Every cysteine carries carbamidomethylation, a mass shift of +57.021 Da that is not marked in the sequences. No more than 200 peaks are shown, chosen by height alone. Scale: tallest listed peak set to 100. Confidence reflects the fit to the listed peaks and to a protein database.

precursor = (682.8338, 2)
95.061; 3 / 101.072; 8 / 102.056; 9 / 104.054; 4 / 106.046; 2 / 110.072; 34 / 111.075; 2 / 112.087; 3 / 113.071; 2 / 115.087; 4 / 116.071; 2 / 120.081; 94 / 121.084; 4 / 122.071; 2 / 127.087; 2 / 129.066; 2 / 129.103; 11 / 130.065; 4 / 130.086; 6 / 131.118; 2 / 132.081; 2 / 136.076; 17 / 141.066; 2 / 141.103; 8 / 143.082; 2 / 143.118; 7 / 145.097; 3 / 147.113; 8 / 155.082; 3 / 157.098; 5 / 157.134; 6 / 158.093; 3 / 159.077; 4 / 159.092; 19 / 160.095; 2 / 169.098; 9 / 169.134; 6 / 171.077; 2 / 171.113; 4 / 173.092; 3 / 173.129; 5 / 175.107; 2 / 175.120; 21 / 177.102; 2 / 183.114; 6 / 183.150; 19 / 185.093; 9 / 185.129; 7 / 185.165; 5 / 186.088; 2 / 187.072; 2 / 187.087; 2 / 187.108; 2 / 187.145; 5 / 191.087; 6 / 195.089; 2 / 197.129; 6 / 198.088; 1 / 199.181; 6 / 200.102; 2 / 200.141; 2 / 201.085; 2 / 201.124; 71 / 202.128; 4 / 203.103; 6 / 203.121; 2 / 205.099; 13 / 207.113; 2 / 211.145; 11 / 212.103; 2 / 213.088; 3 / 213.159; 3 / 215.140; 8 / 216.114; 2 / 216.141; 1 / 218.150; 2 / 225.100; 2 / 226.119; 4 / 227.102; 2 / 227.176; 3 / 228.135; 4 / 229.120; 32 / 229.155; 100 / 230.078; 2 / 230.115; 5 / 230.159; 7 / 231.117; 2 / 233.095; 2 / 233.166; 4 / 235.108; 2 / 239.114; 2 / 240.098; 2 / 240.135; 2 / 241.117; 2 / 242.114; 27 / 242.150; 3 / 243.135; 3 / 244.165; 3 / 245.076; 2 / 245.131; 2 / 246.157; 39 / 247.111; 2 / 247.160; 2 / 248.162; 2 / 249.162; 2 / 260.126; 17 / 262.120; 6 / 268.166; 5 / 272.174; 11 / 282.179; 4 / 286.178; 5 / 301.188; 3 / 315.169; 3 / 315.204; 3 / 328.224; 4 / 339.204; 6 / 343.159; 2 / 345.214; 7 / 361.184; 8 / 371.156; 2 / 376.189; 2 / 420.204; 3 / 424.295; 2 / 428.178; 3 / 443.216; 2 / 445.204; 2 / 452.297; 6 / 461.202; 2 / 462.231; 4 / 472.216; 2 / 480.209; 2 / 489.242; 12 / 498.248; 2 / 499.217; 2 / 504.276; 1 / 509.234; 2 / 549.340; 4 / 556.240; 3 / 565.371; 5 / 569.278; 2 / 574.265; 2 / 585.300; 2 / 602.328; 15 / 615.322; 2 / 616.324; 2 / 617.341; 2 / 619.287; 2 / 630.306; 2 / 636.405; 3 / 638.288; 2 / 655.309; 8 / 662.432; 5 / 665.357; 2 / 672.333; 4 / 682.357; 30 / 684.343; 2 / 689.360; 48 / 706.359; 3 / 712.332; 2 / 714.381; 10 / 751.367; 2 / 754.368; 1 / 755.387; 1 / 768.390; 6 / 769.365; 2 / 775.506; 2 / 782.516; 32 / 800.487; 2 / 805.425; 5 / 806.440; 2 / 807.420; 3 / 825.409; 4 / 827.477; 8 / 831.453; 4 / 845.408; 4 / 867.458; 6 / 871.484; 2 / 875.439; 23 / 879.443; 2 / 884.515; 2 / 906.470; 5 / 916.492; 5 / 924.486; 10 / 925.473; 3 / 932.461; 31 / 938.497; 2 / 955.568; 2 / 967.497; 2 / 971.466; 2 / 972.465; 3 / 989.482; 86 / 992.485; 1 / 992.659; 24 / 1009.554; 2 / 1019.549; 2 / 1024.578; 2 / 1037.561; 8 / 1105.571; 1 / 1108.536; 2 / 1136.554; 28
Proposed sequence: DLFGGWSLQDAR (0.99)
PTMs: none
Cleavages seen: 10 of 11
Protein: Glutamate--cysteine ligase (SRIMR7_06365, A0ABY3YVT5)
Protein positions: 368-379
Precursor neutral mass: 1363.653 Da
Peak annotations: y1+ 175.12, y2+ 246.16, y3+ 361.18, y4+ 489.24, y5+ 602.33, y6+ 689.36, y7+ 875.44, y8+ 932.46, y9+ 989.48, y10+ 1136.55, b2+ 229.12, b3+ 376.19, y1-NH3+ 158.09, y5-NH3+ 585.30, y6-NH3+ 672.33, y9-H2O+ 971.47, y9-NH3+ 972.47, b5-H2O+ 472.22, a2+ 201.12, int(DA-CO) 159.08, int(FG-CO) 177.10, int(DA) 187.07, int(FG) 205.10, int(LQ) 242.15, int(FGG) 262.12, immonium Q 101.07, immonium R-NH3 112.09, immonium F 120.08, immonium W 159.09, immonium F isotope 121.08, immonium W isotope 160.10, a2+ isotope 202.13, y2+ isotope 247.16

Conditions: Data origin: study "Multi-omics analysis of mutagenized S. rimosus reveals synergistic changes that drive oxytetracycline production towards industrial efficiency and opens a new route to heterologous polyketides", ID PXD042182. Organism(s): Streptomyces rimosus subsp. rimosus. Recorded for this sample: material: cells. The protease here was trypsin. Instrument for these spectra: Q Exactive HF. Multiply charged fragments may be listed at their singly charged m/z, since the data were charge-deconvoluted.